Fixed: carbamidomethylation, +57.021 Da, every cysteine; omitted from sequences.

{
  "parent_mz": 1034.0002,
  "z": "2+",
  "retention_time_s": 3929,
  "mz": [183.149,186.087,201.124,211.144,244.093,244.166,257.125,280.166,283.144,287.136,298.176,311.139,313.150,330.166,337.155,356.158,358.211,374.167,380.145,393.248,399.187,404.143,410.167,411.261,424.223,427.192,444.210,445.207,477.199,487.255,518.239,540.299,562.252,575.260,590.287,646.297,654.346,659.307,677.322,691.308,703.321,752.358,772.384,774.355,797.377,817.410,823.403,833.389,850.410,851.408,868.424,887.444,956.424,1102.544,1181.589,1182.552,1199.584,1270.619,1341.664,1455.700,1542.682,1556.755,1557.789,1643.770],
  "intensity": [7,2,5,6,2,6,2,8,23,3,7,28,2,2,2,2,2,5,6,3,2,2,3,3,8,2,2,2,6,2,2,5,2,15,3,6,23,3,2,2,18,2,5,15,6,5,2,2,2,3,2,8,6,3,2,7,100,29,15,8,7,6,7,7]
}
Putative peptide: FYLSTNAAPSQLAGAGCNPK
Conf.: confident
Other possibilities: -
Elemental formula: C90H139N25O29S; Monoisotopic mass: 2065.9891 Da; Backbone bonds with an ion: 16 of 19; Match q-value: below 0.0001; Protein match: Amino acid/amide ABC transporter substrate-binding protein, HAAT family (Pden_5095, A1BCB1); Order not fixed by the main ion series: F1-Y2, S10-Q11, P19-K20
Assignments: 244.166 = y2 | 358.211 = y3 | 518.239 = y4 | 575.260 = y5 | 646.297 = y6 | 703.321 = y7 | 774.355 = y8 | 887.444 = y9 | 1102.544 = y11 | 1199.584 = y12 | 1270.619 = y13 | 1341.664 = y14 | 1455.700 = y15 | 1556.755 = y16 | 1643.770 = y17 | 311.139 = b2 | 424.223 = b3 | 797.377 = b7 | 868.424 = b8 | 1181.589 = y12-H2O | 1182.552 = y12-NH3 | 850.410 = b8-H2O | 283.144 = a2 | 186.087 = int(NA) | 201.124 = int(LS) | 257.125 = int(NAA) | 287.136 = int(TNA) | 313.150 = int(PSQ) | 374.167 = int(STNA)

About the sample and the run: Biological source: Paracoccus denitrificans PD1222. Sample conditions: strain: PD1222; material: cells; time: mid-exponential phase; extract: SDS lysate, tryptic peptides (SP3). Protein cleavage by trypsin. MS used: Q Exactive.